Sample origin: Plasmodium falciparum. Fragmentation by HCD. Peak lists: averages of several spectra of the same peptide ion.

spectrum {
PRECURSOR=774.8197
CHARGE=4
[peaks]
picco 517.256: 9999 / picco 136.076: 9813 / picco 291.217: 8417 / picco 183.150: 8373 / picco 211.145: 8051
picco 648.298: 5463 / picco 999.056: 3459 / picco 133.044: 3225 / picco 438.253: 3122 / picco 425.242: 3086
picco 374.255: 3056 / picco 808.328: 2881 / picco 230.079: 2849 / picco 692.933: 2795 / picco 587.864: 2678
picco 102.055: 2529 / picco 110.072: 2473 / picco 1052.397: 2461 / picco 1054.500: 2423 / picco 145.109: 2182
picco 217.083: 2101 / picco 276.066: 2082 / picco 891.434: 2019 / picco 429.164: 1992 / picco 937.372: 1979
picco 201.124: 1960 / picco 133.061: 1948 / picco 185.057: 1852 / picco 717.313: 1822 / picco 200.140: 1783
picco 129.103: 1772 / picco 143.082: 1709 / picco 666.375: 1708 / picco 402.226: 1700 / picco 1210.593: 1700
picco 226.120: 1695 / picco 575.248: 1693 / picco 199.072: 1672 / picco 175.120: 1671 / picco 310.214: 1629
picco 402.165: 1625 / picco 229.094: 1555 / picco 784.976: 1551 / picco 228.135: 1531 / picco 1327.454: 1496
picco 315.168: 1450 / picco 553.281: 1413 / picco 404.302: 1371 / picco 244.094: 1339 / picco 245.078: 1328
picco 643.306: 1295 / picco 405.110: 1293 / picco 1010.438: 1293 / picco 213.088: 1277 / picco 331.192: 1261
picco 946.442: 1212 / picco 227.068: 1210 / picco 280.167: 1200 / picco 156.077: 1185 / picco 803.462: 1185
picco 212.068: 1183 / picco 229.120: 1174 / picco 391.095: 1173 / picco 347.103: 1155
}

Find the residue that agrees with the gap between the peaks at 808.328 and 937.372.
A difference of 129.044 is observed; it matches glutamate (E), residue mass 129.043.

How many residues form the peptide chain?
23 amino acid residues.

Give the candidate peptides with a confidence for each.
(+144.10)-WADMC(+57.02)EDC(+57.02)DAPLVDTYNDNNDM(+15.99)K(+144.10) - firm

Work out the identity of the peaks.
m/z 291.217: y1
m/z 438.253: y2
m/z 553.281: y3
m/z 1010.438: y7
m/z 331.192: b1
m/z 402.226: b2
m/z 517.256: b3
m/z 648.298: b4
m/z 808.328: b5
m/z 937.372: b6
m/z 1052.397: b7
m/z 1327.454: b9
m/z 374.255: y2-CH4SO
m/z 946.442: y7-CH4SO
m/z 310.214: internal-PLV
m/z 347.103: internal-C(+57.02)DA
m/z 391.095: internal-DC(+57.02)D
m/z 405.110: internal-C(+57.02)ED
m/z 425.242: internal-PLVD
m/z 102.055: immonium E
m/z 133.044: immonium C(cam)
m/z 136.076: immonium Y
m/z 145.109: intact tag

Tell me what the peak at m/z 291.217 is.
At m/z 291.217: y1, corresponding to the last residue (K), charge 1+.